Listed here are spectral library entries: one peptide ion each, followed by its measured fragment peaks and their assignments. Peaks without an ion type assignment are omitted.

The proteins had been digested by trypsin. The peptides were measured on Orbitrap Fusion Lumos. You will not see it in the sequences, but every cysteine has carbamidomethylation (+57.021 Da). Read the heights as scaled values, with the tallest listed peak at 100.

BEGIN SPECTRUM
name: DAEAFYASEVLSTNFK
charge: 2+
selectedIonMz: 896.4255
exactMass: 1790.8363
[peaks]
102.0549 : 10 = imm(E)
120.0807 : 17 = imm(F)
129.1022 : 7 = y1-H2O
130.0863 : 3 = y1-NH3
136.0756 : 16 = imm(Y)
147.1127 : 9 = y1
159.0765 : 49 = a2
173.0920 : 4 = int AE-CO
183.0762 : 3 = int AE-H2O
187.0711 : 67 = b2
191.1179 : 8 = int AF-CO
199.0713 : 2 = int SE-H2O
201.0868 : 31 = int AE
216.0976 : 5 = int TN
217.0806 : 5 = int SE
219.1129 : 8 = int AF
235.1068 : 4 = int YA
272.1240 : 16 = int AEA
283.1436 : 11 = int FY-CO
288.1171 : 18 = a3
294.1806 : 19 = y2
298.1035 : 8 = b3-H2O
303.1299 : 8 = int STN
311.1389 : 9 = int FY
316.1134 : 100 = b3
316.1502 : 11 = int SEV
348.1536 : 6 = int EAF
369.1379 : 8 = b4-H2O
382.1764 : 11 = int AFY
387.1480 : 62 = b4
391.1971 : 14 = y3-NH3
408.2249 : 29 = y3
429.2361 : 5 = int SEVL
450.1985 : 5 = int STNF
451.1833 : 8 = int YASE
492.2491 : 6 = y4-NH3
506.2235 : 8 = a5
509.2720 : 35 = y4
534.2153 : 17 = b5
578.2949 : 4 = y5-H2O
579.2795 : 6 = y5-NH3
596.3032 : 76 = y5
669.2913 : 4 = a6
691.3737 : 7 = y6-H2O
697.2889 : 8 = b6
709.3873 : 49 = y6
808.4570 : 28 = y7
919.4849 : 3 = y8-H2O
937.4975 : 16 = y8
1006.5178 : 3 = y9-H2O
1024.5292 : 54 = y9
1077.5592 : 5 = y10-H2O
1078.5494 : 3 = y10-NH3
1095.5667 : 70 = y10
1240.6187 : 4 = y11-H2O
1241.5978 : 4 = y11-NH3
1258.6285 : 63 = y11
1387.6836 : 4 = y12-H2O
1405.6971 : 25 = y12
1476.7375 : 10 = y13
END SPECTRUM
Match probability: 0.99

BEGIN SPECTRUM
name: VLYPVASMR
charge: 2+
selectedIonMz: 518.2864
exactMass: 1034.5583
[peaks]
136.0755 : 25 = imm(Y)
169.1332 : 6 = int PV-CO
175.1189 : 3 = y1
185.1646 : 24 = a2
197.1283 : 3 = int PV
213.1594 : 21 = b2
233.1282 : 2 = int YP-CO
261.1228 : 2 = int YP
268.1654 : 2 = int PVA
393.1928 : 3 = y3
464.2279 : 15 = y4
563.2952 : 13 = y5
642.3359 : 1 = y6-H2O
643.3236 : 3 = y6-NH3
660.3478 : 100 = y6
823.4111 : 41 = y7
936.4941 : 4 = y8
END SPECTRUM
Match probability: 0.99

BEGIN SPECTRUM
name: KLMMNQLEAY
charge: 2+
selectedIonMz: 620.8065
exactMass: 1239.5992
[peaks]
101.0709 : 4 = imm(Q)
102.0548 : 10 = imm(E)
104.0527 : 4 = imm(M)
136.0755 : 40 = imm(Y)
173.0918 : 3 = int EA-CO
182.0809 : 100 = y1
201.0871 : 4 = int EA
215.1392 : 2 = int LE-CO
224.1752 : 2 = b2-H2O
242.1496 : 1 = int QL
242.1854 : 3 = b2
243.1083 : 9 = int NQ
243.1339 : 6 = int LE
245.1304 : 1 = int LM
246.0899 : 2 = int MN
253.1177 : 45 = y2
263.0876 : 1 = int MM
314.1704 : 2 = int LEA
355.2148 : 4 = b3-H2O
356.1920 : 7 = int NQL
364.1494 : 2 = y3-H2O
371.1912 : 2 = int QLE
373.2267 : 9 = b3
374.1463 : 6 = int MNQ
377.1293 : 2 = int MMN
476.2705 : 1 = a4
485.2368 : 6 = int NQLE
487.2339 : 5 = int MNQL
504.2667 : 11 = b4
505.1898 : 6 = int MMNQ
601.2861 : 8 = b5-NH3
618.3077 : 5 = b5
718.3748 : 4 = a6
729.3358 : 17 = b6-NH3
746.3677 : 53 = b6
831.4554 : 6 = a7
841.4335 : 2 = b7-H2O
842.4264 : 7 = b7-NH3
859.4500 : 28 = b7
960.5000 : 5 = a8
970.4744 : 3 = b8-H2O
971.4686 : 9 = b8-NH3
988.4941 : 32 = b8
1031.5349 : 3 = a9
1041.5157 : 1 = b9-H2O
1042.5050 : 4 = b9-NH3
1059.5338 : 15 = b9
END SPECTRUM
Match probability: 0.99

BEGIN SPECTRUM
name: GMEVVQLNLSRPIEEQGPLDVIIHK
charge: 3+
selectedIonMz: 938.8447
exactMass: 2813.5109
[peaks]
101.0705 : 4 = imm(Q)
102.0545 : 5 = imm(E)
110.0712 : 35 = imm(H)
129.1017 : 9 = y1-H2O
147.1121 : 7 = y1
161.0740 : 49 = a2
171.1487 : 6 = int VV-CO
183.1121 : 7 = int LS-H2O
183.1490 : 6 = int PI-CO
189.0691 : 57 = b2
199.1437 : 4 = int VV
201.1232 : 10 = int LS
211.1075 : 5 = int EV-H2O
211.1436 : 5 = int PI
228.1339 : 16 = int VQ
229.1179 : 9 = int EV
242.1498 : 5 = int QL
251.1505 : 15 = int IH
261.0897 : 7 = int ME
266.1609 : 33 = y2-H2O
284.1714 : 71 = y2
310.1755 : 7 = int EVV-H2O
318.1111 : 100 = b3
326.1701 : 9 = int PLD
327.2032 : 4 = int VVQ
328.1855 : 5 = int EVV
340.1880 : 4 = int PIE
364.2343 : 6 = int IIH
383.1895 : 14 = int GPLD
389.1853 : 18 = a4
397.2542 : 34 = y3
417.1790 : 46 = b4
425.2399 : 4 = int PLDV
488.2537 : 6 = a5
510.3361 : 11 = y4
516.2448 : 10 = b5
609.4094 : 21 = y5
644.3012 : 9 = b6
724.4276 : 6 = y6
872.4814 : 4 = y15²⁺
934.5558 : 10 = y8
972.5367 : 7 = y17²⁺
991.5864 : 12 = y9
1077.1083 : 5 = y19-H2O²⁺
1077.5931 : 12 = y19-NH3²⁺
1102.6243 : 5 = y10-NH3
1141.6292 : 20 = y20-NH3²⁺
1150.1483 : 21 = y20²⁺
1227.6512 : 7 = b11
1407.7573 : 5 = prec²⁺
1587.8792 : 5 = y14
1830.9967 : 24 = y16
2040.1091 : 10 = y18-H2O
2058.1206 : 45 = y18
2171.2200 : 49 = y19
2299.2566 : 47 = y20
2381.2996 : 9 = y21-NH3
2398.3391 : 69 = y21
2497.4160 : 26 = y22
END SPECTRUM
Match probability: 0.99

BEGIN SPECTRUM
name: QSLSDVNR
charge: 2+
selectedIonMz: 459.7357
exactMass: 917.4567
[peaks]
101.0709 : 9 = a1
112.0868 : 4 = imm(R-NH3)
158.0921 : 6 = y1-NH3
175.1187 : 37 = y1
188.1032 : 7 = a2
198.0871 : 33 = b2-H2O
199.0712 : 8 = b2-NH3
216.0976 : 22 = b2
272.1357 : 8 = y2-NH3
289.1606 : 14 = y2
371.2017 : 5 = y3-NH3
388.2295 : 56 = y3
399.1870 : 6 = b4-NH3
503.2558 : 37 = y4
513.2320 : 11 = b5-H2O
572.2825 : 5 = y5-H2O
573.2656 : 4 = y5-NH3
590.2886 : 100 = y5
685.3641 : 3 = y6-H2O
686.3464 : 4 = y6-NH3
703.3723 : 45 = y6
772.3956 : 4 = y7-H2O
790.3984 : 23 = y7
END SPECTRUM
Match probability: 0.99

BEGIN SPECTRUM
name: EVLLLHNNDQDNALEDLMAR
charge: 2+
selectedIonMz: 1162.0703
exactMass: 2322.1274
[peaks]
110.0712 : 39 = imm(H)
175.1187 : 26 = y1
199.1802 : 5 = int LL-CO
201.1231 : 18 = a2
211.1076 : 9 = b2-H2O
213.1600 : 4 = int VL
223.1551 : 5 = int LH-CO
227.1754 : 11 = int LL
229.1172 : 67 = b2
243.1334 : 7 = int LE
246.1560 : 12 = y2
251.1484 : 14 = int LH
252.1089 : 18 = int HN
324.1912 : 23 = b3-H2O
342.2016 : 95 = b3
360.1701 : 5 = y3-NH3
364.2313 : 5 = int LLH
365.1943 : 6 = int LHN
377.1971 : 11 = y3
427.2893 : 15 = a4
437.2760 : 13 = b4-H2O
455.2855 : 40 = b4
481.1788 : 12 = int HNND
490.2798 : 90 = y4
568.3694 : 8 = b5
605.3050 : 27 = y5
705.4248 : 9 = b6
734.3500 : 18 = y6
819.4752 : 5 = b7
847.4326 : 20 = y7
869.8719 : 10 = y15-NH3²⁺
918.4688 : 13 = y8
934.9222 : 11 = y16²⁺
1015.4808 : 5 = y9-NH3
1032.5107 : 77 = y9
1147.5369 : 14 = y10
1258.5723 : 12 = y11-NH3
1275.5933 : 41 = y11
1390.6172 : 18 = y12
1504.6814 : 15 = y13
1618.7119 : 59 = y14
1755.7704 : 100 = y15
1868.8593 : 13 = y16
1981.9308 : 16 = y17
END SPECTRUM
Match probability: 0.99